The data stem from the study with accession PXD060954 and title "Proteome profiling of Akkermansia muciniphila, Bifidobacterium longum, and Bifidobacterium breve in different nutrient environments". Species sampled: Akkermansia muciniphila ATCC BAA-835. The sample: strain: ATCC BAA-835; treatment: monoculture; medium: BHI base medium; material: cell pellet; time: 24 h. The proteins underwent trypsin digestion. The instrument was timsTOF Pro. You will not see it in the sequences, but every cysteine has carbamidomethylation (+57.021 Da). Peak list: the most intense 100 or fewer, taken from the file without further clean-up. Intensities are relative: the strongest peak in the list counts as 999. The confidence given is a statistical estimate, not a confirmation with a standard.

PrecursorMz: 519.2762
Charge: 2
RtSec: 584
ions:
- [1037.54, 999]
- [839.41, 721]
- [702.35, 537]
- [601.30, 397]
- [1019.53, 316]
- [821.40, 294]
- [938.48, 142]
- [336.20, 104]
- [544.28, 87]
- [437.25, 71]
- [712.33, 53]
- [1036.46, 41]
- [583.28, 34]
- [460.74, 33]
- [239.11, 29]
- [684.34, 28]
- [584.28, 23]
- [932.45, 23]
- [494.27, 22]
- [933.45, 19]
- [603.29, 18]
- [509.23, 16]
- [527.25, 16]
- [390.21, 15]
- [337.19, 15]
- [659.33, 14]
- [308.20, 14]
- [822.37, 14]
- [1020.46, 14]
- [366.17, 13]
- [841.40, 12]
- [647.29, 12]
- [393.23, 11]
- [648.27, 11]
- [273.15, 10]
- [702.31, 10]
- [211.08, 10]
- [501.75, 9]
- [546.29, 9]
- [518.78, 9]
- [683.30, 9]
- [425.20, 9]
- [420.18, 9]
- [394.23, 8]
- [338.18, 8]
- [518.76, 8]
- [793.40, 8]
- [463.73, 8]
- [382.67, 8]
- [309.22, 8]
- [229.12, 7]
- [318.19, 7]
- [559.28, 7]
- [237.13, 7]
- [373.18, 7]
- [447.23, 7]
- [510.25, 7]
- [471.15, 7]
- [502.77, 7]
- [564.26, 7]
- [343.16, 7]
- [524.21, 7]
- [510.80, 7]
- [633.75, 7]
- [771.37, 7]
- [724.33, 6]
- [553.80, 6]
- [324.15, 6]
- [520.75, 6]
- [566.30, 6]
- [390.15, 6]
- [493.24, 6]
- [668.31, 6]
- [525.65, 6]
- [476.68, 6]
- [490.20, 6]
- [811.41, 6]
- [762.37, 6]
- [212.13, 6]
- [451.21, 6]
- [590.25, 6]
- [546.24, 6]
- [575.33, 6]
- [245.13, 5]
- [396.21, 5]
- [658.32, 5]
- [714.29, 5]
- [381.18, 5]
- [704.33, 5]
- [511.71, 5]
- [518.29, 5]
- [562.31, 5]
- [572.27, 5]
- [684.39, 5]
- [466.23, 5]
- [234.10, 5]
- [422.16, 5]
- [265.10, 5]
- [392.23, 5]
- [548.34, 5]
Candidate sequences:
1. VVHTGPGNTR | confident
Modified residues: none | Calculated mass: 1036.5414 Da | Precursor error: -3.4 ppm | Matched intensity: 77% | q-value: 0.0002 | Protein: Metal dependent phosphohydrolase (Amuc_0937, B2UQN4) | Position in protein: 151-160 | Taxon: Akkermansia muciniphila | Measured neutral mass: 1036.538 Da | Termini: one end was not made by the enzyme
Ion assignments: 390.21 y3, 447.23 y4, 544.28 y5, 601.30 y6, 702.35 y7, 839.41 y8, 938.48 y9, 336.20 b3, 437.25 b4, 494.27 b5, 373.18 y3-NH3, 527.25 y5-NH3, 684.34 y7-H2O, 343.16 y7-NH3²⁺, 821.40 y8-H2O, 822.37 y8-NH3, 460.74 y9-H2O²⁺, 318.19 b3-H2O, 308.20 a3, 1037.54 prec, 237.13 internal-VH, 239.11 internal-HT, 338.18 internal-VHT